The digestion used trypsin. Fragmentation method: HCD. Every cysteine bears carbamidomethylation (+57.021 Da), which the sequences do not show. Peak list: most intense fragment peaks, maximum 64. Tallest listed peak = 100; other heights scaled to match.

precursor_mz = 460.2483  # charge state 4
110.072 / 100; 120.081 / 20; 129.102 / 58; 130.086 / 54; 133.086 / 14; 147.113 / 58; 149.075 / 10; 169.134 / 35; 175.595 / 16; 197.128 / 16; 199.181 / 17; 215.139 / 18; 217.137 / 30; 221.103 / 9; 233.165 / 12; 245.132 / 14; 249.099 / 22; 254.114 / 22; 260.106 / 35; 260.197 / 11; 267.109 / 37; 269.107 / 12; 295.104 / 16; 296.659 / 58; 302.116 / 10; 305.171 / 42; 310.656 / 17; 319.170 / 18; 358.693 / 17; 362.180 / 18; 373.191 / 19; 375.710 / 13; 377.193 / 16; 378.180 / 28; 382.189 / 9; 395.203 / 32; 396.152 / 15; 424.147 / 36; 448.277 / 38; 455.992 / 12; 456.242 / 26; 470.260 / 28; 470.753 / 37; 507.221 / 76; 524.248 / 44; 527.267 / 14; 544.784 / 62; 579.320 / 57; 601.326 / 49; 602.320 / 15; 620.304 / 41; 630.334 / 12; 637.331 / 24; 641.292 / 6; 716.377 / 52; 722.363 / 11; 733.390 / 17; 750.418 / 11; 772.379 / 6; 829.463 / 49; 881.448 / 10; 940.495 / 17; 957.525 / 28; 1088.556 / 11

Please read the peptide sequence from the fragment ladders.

With m/z 460.2483 and charge 4+, the precursor has a neutral mass of 1836.964 Da.

y series, read from the C-terminus, beginning at water plus a proton (19.018):
y1 147.113: +128.095 = K
y2 260.197: +113.084 = L/I
y4 448.277: +188.080 = a gap that fits G + M, or S + T (order open)
y5 579.320: +131.043 = M
y6 716.377: +137.057 = H
y7 829.463: +113.086 = L/I
y8 957.525: +128.062 = Q
y9 1088.556: +131.031 = M
What is left from the last y ion to MH+: 749.42 = a gap, not read here

b ions read from the N-terminal end; the starting point is a proton (1.007):
b 395.203: +394.196 = a gap, not read here
b 524.248: +129.045 = E
b 637.331: +113.083 = L/I
b 750.418: +113.087 = L/I
b 881.448: +131.030 = M

Sequence with mass gaps: [394.196]ELLMQLHM[188.080]LK. I and L are not distinguished.

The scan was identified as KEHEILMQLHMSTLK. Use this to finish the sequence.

KEH weighs 394.196, for the gap of 394.196.
ST weighs 188.080, for the gap of 188.080.
Total: 1836.959 Da calculated, 1836.964 Da from the precursor.

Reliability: 0.99
Explained peaks: y1 (147.113), y2 (260.197), y4 (448.277), y5 (579.320), y6 (716.377), y6++ (358.693), y7 (829.463), y8 (957.525), y9 (1088.556), y9++ (544.784), y10++ (601.326), b3 (395.203), b4 (524.248), b5 (637.331), b5++ (319.170), b6 (750.418), b6++ (375.710), b7 (881.448), b10++ (630.334), y1-H2O (129.102), y1-NH3 (130.086), y8-NH3 (940.495), y8-H2O++ (470.260), y8-NH3++ (470.753), b3-H2O (377.193), b3-NH3 (378.180), b4-NH3 (507.221), b4-NH3++ (254.114), b5-NH3 (620.304), b5-NH3++ (310.656), b6-NH3 (733.390), prec-NH3++++ (455.992), int(TL-H2O) (197.128), int(TL) (215.139), int(LM-CO) (217.137), int(LM) (245.132), int(EH-H2O) (249.099), int(MQ) (260.106), int(EH) (267.109), int(HM) (269.107), int(LMQ) (373.191), int(LHM) (382.189), int(EHE) (396.152), immonium H (110.072), prec-NH3++++ isotope (456.242)